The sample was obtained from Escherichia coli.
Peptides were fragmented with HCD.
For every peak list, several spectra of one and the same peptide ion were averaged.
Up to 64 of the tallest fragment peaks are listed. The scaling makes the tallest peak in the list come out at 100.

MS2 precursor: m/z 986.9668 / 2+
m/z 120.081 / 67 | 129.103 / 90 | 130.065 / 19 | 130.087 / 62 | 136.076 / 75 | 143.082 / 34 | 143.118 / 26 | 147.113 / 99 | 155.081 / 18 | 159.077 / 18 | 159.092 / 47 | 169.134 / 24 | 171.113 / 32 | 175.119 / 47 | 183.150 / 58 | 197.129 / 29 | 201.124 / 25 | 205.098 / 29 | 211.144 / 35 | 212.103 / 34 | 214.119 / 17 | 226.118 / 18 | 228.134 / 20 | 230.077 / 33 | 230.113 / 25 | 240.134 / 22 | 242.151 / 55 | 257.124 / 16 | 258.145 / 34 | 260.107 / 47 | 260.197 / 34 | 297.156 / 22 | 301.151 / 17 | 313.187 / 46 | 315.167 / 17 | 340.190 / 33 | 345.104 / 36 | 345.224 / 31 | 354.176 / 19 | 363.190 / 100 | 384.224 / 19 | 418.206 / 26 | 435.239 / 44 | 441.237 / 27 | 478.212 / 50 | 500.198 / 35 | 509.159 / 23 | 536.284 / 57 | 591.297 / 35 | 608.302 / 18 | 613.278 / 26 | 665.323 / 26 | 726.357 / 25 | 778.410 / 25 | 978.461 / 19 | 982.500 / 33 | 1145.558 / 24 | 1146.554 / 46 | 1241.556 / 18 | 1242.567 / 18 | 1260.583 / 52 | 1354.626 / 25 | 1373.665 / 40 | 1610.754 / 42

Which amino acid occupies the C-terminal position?
Residue: lysine (K).

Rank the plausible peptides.
- AANDDLLNSFWLLDSEK + a sodium ion in place of a proton (+21.982 Da) (site open), probability 99%

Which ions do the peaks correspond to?
y_3 (363.190), y_1 (147.113), y_1-H2O (129.103), immonium F (120.081), y_1-NH3 (130.087), y_10 (1260.583), immonium W (159.092), y_9 (1146.554), b_14 (1610.754), y_11 (1373.665), internal-NDD (345.104), y_4 (500.198), b_2 (143.082), y_2-H2O (258.145), y_5 (613.278), y_6 (726.357), internal-LNS-H2O (297.156), prec-NH3^2+ (978.461), y_10-H2O (1242.567), internal-LNS (315.167), b_3 (257.124)

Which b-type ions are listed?
b2, b3 and b14.